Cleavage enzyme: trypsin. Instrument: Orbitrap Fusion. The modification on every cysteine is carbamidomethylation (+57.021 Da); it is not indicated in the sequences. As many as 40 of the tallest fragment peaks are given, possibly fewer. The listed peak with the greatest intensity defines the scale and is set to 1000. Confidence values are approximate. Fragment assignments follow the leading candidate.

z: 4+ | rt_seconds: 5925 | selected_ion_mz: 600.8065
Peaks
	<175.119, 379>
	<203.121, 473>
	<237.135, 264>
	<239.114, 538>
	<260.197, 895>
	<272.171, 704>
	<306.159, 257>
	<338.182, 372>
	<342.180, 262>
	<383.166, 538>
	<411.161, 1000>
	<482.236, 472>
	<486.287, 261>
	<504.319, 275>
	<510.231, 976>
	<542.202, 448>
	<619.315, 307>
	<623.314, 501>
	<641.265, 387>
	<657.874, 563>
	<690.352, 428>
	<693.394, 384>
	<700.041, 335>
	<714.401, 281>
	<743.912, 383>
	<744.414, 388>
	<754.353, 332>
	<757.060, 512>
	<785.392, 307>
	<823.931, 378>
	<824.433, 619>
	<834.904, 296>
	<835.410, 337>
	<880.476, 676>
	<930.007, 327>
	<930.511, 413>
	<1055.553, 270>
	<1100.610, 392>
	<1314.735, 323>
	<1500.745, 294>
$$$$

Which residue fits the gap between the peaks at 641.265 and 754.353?
The gap is 113.088, which matches leucine or isoleucine (L/I), residue mass 113.084.

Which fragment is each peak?
y2 +IK	260.197
y4 +PF	504.319
y8(2+)	486.287
y9 +E	1100.610
y11 +TI	1314.735
y11(2+)	657.874
y12(2+) +A	693.394
y13(2+) +T	743.912
y14(2+) +C	823.931
y15(2+) +L	880.476
y16(2+) +V	930.007
y20(3+)	757.060
b5	542.202
b6 +V	641.265
b7 +L	754.353
internal THV	338.182
internal PPF	342.180
internal GDTH	411.161
y13(2+) M+1	744.414
y14(2+) M+1	824.433
y16(2+) M+1	930.511

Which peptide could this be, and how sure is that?
MGDTHVLCTATIEDRVPPFIK [confident, 99%]

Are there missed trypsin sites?
After R15; 1 in total.

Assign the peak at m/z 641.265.
The ion observed at m/z 641.265 is b6. It represents the first 6 residues (MGDTHV), charge 1+.

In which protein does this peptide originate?
Ribonuclease PH (rph, Q5LWF6, Ruegeria pomeroyi), residues 32 to 52.